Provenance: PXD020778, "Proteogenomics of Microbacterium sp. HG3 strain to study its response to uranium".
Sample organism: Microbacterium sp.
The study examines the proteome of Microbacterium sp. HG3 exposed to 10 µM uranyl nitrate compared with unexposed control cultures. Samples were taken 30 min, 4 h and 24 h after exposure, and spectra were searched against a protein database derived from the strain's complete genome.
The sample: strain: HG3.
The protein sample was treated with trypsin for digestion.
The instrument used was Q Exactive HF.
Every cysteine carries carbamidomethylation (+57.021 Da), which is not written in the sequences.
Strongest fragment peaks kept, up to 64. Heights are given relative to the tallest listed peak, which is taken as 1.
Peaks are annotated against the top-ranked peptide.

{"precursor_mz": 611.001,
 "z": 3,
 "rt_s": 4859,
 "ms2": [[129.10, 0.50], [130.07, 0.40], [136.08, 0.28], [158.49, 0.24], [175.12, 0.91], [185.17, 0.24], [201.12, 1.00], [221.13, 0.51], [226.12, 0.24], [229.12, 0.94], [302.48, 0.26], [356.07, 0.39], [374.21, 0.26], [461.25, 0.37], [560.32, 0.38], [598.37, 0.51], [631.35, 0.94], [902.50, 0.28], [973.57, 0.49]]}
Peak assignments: 175.12: y1 | 374.21: y4 | 560.32: y6 | 631.35: y7 | 902.50: y10 | 229.12: b2 | 201.12: a2
Top candidate: VETATIAATAATVAVSAAGR
Confidence: 90%
Modifications: none; Intensity explained: 52%; Order not shown by the fragments: V1-E2, T3-A10, A11-V13, V15-S16, A17-G19